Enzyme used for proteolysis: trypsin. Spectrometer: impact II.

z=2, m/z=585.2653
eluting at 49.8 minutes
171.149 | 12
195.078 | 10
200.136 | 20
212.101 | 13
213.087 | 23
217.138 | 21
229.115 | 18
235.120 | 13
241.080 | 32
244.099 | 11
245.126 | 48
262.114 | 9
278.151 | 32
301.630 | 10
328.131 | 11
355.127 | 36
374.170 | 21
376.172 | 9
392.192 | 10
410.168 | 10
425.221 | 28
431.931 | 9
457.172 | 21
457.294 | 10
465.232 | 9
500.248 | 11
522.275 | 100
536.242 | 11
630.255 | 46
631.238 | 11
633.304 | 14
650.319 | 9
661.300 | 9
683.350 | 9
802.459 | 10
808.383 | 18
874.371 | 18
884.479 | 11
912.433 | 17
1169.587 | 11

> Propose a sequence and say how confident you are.
QENFEPFMK, 0.99

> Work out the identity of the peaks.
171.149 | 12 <n/a>
195.078 | 10 <n/a>
200.136 | 20 <n/a>
212.101 | 13 <n/a>
213.087 | 23 <n/a>
217.138 | 21 <n/a>
229.115 | 18 <n/a>
235.120 | 13 <n/a>
241.080 | 32 <b2-NH3>
244.099 | 11 <n/a>
245.126 | 48 <int. PF>
262.114 | 9 <n/a>
278.151 | 32 <y2>
301.630 | 10 <n/a>
328.131 | 11 <n/a>
355.127 | 36 <b3-NH3>
374.170 | 21 <int. FEP>
376.172 | 9 <int. PFM>
392.192 | 10 <n/a>
410.168 | 10 <n/a>
425.221 | 28 <y3>
431.931 | 9 <n/a>
457.172 | 21 <n/a>
457.294 | 10 <n/a>
465.232 | 9 <n/a>
500.248 | 11 <n/a>
522.275 | 100 <y4>
536.242 | 11 <n/a>
630.255 | 46 <b5-H2O>
631.238 | 11 <b5-NH3>
633.304 | 14 <y5-H2O>
650.319 | 9 <n/a>
661.300 | 9 <n/a>
683.350 | 9 <n/a>
802.459 | 10 <n/a>
808.383 | 18 <n/a>
874.371 | 18 <b7-H2O>
884.479 | 11 <n/a>
912.433 | 17 <y7>
1169.587 | 11 <n/a>

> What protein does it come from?
Fatty acid-binding protein, liver (Fabp1, P02692), residues 12 to 20.

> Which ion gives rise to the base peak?
Assignment for m/z 522.275: y4, i.e. the last 4 residues (PFMK), charge 1+.

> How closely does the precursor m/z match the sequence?
The theoretical value, m/z 585.2684, yields a relative error of -5.3 ppm.

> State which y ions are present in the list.
y2, y3, y4 and y7.